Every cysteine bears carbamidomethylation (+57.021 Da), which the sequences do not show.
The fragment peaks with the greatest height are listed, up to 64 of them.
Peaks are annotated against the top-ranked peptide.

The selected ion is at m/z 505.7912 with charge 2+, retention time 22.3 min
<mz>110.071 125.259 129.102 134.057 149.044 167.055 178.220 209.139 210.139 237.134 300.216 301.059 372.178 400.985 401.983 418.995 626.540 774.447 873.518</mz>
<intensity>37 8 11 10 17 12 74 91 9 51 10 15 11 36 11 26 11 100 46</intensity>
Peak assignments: {"immonium H": 110.07, "y1-H2O": 129.10, "a2": 209.14, "b2": 237.13, "y6": 774.45, "y7": 873.52}
Sequence: HVSLNK(gg)AK 0.70; or HVSLNKAK(gg) 0.20
These differ only in where the modification sits.
Source protein: DNA-dependent protein kinase catalytic subunit (PRKDC, P78527) | Position in protein: 1142-1149 | Precursor neutral mass: 1009.568 Da

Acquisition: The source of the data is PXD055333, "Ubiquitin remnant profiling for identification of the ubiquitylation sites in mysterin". Sample species: Homo sapiens. Proteins were cut into peptides with trypsin. Peptides were fragmented with HCD and the spectra were recorded on Orbitrap Fusion Lumos.